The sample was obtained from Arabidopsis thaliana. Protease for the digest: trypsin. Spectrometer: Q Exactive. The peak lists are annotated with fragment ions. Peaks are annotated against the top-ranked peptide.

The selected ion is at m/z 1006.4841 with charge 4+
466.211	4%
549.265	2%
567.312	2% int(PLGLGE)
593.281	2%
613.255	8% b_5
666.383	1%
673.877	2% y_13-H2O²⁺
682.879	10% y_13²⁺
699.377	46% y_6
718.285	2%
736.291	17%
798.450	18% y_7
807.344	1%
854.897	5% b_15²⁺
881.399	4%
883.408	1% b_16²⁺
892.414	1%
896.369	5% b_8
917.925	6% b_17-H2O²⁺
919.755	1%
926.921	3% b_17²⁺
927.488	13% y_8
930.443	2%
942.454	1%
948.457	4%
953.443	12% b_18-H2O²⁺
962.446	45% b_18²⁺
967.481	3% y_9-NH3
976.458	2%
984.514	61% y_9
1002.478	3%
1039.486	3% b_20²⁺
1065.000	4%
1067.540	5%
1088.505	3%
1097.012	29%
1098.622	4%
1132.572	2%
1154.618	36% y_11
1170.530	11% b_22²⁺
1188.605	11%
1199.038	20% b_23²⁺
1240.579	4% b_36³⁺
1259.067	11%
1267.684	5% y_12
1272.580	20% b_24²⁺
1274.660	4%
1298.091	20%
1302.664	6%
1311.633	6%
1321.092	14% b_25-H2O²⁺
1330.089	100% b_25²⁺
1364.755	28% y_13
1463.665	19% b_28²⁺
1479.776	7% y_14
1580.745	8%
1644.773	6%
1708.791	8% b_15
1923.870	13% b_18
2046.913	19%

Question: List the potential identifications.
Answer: AAHWM(ox)PGEPRPAYLDGSAPGDFGFDPLGLGEVPANLER
ID confidence: strong, 90%
Alternatives: AAHW(ox)MPGEPRPAYLDGSAPGDFGFDPLGLGEVPANLER (very weak, 5%)
The fragments leave the site open.

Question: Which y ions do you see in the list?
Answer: y6, y7, y8, y9, y11, y12, y13 and y14.

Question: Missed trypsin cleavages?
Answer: Zero missed sites.

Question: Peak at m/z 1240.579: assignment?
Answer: Peak m/z 1240.579 -> b_36³⁺: the first 36 residues (AAHWMPGEPRPAYLDGSAPGDFGFDPLGLGEVPANL), charge 3+.